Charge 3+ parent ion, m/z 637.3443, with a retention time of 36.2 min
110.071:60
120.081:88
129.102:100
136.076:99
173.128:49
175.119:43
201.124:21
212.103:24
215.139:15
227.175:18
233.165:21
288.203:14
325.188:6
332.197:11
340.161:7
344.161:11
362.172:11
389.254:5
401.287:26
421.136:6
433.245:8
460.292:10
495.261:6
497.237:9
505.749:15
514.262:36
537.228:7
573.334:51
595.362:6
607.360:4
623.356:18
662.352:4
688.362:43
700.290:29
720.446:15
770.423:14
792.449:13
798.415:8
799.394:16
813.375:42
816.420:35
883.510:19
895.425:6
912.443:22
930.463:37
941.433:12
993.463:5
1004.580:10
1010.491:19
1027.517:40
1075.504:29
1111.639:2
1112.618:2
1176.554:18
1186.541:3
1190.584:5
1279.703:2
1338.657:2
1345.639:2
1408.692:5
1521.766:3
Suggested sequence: IFKLAFYPNQDGDILR (confidence 0.99)
Modified residues: none
Theoretical neutral mass: 1909.0098 Da
Bond coverage: 11 of 15
Protein: GTPase-activating protein and VPS9 domain-containing protein 1 (GAPVD1, Q14C86)
Organism: Homo sapiens
Neutral mass: 1909.011 Da
Order not shown by the fragments: I1-K3, A5-F6, G12-D13
Explained peaks:
y1: 175.119
y2: 288.203
y3: 401.287
y5: 573.334
y6: 688.362
y7: 816.420
y8: 930.463
y9: 1027.517
y9 2+: 514.262
y10: 1190.584
y12: 1408.692
y13: 1521.766
b3: 389.254
b6: 720.446
b7: 883.510
y7-H2O: 798.415
y7-NH3: 799.394
y9-NH3: 1010.491
y9-NH3 2+: 505.749
a2: 233.165
PN internal: 212.103
IL internal: 227.175
LAF internal: 332.197
PNQ internal: 340.161
FKLA internal: 460.292
LAFY internal: 495.261
Imm-F: 120.081
Imm-Y: 136.076

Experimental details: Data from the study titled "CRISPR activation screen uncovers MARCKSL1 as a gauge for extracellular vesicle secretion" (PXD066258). Organism of origin: Homo sapiens. Digestion enzyme: trypsin. Ions fragmented via HCD.